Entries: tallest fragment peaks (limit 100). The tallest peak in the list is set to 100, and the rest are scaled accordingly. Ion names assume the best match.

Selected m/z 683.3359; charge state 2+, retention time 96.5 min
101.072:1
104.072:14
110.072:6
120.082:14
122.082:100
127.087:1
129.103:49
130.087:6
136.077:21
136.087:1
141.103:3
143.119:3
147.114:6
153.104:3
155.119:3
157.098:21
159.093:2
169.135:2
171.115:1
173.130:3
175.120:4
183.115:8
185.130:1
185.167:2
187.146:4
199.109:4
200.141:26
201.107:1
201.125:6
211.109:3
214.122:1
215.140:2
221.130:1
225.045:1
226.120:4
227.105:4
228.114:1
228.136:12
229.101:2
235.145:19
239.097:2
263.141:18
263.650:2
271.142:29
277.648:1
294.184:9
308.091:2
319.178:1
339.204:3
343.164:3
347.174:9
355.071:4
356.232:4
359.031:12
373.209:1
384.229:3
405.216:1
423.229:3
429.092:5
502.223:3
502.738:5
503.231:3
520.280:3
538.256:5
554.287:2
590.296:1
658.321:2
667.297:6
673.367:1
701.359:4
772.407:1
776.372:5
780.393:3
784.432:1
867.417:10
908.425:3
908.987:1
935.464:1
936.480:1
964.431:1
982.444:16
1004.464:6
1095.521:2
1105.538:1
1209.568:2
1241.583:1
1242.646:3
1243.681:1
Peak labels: 147.114 = y1+ +K; 294.184 = y2+ +F; 423.229 = y3+ +E; 538.256 = y4+ +D; 667.297 = y5+ +E; 780.393 = y6+ +L; 867.417 = y7+ +S; 982.444 = y8+ +D; 1095.521 = y9+ +L; 1209.568 = y10+ +N; 157.098 = b2+ +GV; 271.142 = b3+ +N; 384.229 = b4+ +L; 130.087 = y1-NH3+; 405.216 = y3-H2O+; 964.431 = y8-H2O+; 129.103 = a2+; 356.232 = a4+; 343.164 = internal NLD; 120.082 = Imm-F
Suggested sequence: GVNLDSLEDEFK
ID confidence: 99%
Mods: none
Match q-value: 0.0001
Measured neutral mass: 1364.657 Da
Residues whose order the peaks leave open: G1-V2

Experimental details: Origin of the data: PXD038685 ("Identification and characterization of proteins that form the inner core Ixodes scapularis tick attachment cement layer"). The study's record names Ixodes scapularis and Oryctolagus cuniculus. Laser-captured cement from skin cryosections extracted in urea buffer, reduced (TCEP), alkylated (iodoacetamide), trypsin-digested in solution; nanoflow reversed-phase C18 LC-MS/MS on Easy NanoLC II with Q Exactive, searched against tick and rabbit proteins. Conditions of this sample: extract: urea protein extract, trypsin digest. The proteins were cleaved with trypsin. Data acquired on Q Exactive HF.